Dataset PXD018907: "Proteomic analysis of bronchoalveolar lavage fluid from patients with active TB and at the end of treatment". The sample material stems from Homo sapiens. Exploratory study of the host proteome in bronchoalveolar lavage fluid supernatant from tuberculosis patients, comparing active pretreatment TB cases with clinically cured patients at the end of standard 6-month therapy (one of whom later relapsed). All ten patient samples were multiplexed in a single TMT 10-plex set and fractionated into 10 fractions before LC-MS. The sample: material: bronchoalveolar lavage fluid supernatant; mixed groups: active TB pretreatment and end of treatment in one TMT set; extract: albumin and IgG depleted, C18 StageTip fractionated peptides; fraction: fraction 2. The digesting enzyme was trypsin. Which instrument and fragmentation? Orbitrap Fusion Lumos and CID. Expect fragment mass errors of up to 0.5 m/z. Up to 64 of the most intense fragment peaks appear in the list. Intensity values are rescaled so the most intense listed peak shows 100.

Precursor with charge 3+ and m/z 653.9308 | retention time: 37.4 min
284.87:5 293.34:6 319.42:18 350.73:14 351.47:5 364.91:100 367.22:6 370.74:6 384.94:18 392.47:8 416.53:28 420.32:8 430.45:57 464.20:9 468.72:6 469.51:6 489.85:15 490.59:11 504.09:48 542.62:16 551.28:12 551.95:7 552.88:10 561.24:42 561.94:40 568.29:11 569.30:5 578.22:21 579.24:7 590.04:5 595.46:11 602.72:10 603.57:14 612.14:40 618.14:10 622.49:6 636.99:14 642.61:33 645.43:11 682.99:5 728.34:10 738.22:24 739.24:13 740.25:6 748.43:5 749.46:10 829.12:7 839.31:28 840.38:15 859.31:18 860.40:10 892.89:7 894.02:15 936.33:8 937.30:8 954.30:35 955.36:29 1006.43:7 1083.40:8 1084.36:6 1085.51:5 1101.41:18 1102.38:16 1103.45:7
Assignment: (tmt)-HSNC(cam)MFDTC(cam)NC(cam)ER, 0.99
Mods: a TMT 6/10/11-plex tag on the N-terminus, carbamidomethylation on C4, carbamidomethylation on C9 and carbamidomethylation on C11
Elemental formula: C73[13C]4H119N24[15N]O27S4
Calculated mass: 1958.7695 Da
Precursor error: +0.6 ppm
Share of listed intensity explained: 59%
Cleavages seen: 9 of 12
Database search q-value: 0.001
Source protein: Mucin-5B (MUC5B, Q9HC84)
Species: Homo sapiens
Measured neutral mass: 1958.771 Da
Residues whose order the peaks leave open: S2-N3, C11-R13
Explained peaks:
284.87 5 b3++
293.34 6 ?
319.42 18 ?
350.73 14 ?
351.47 5 ?
364.91 100 b4++
367.22 6 b1
370.74 6 ?
384.94 18 ?
392.47 8 ?
416.53 28 ?
420.32 8 y6++
430.45 57 b5++
464.20 9 y3
468.72 6 y7-H2O++
469.51 6 ?
489.85 15 ?
490.59 11 ?
504.09 48 b6++
542.62 16 ?
551.28 12 y8++ or b3-NH3
551.95 7 ?
552.88 10 ?
561.24 42 b7++
561.94 40 ?
568.29 11 b3
569.30 5 b3 isotope
578.22 21 y4
579.24 7 y4 isotope
590.04 5 ?
595.46 11 ?
602.72 10 b8-H2O++
603.57 14 ?
612.14 40 b8++
618.14 10 ?
622.49 6 ?
636.99 14 ?
642.61 33 ?
645.43 11 ?
682.99 5 ?
728.34 10 b4
738.22 24 y5
739.24 13 y5 isotope
740.25 6 ?
748.43 5 ?
749.46 10 ?
829.12 7 ?
839.31 28 y6
840.38 15 y6 isotope
859.31 18 b5
860.40 10 b5 isotope
892.89 7 ?
894.02 15 ?
936.33 8 y7-H2O
937.30 8 y7-NH3
954.30 35 y7
955.36 29 ?
1006.43 7 b6
1083.40 8 y8-H2O
1084.36 6 ?
1085.51 5 ?
1101.41 18 y8
1102.38 16 y8 isotope
1103.45 7 ?